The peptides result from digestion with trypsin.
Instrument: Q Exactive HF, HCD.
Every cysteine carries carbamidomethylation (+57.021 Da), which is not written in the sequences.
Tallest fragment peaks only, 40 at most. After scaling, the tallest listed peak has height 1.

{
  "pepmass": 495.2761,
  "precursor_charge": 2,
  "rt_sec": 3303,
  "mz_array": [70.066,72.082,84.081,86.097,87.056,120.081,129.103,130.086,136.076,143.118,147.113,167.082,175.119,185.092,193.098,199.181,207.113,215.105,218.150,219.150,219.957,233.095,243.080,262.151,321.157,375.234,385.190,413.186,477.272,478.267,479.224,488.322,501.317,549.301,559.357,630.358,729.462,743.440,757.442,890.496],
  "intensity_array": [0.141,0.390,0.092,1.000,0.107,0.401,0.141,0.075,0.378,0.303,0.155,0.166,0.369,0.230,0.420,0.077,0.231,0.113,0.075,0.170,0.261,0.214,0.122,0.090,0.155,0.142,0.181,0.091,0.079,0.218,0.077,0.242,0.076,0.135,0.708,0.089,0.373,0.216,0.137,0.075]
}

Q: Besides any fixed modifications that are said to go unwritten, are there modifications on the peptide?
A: Modifications to report: none.

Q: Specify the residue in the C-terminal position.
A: R, arginine.

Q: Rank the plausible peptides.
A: EMGIALLSR, almost certain

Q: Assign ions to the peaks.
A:
86.097: imm. L/I
175.119: y1+
233.095: a2+
243.080: b2-H2O+
262.151: y2+
375.234: y3+
413.186: b4-H2O+
488.322: y4+
559.357: y5+
729.462: y7+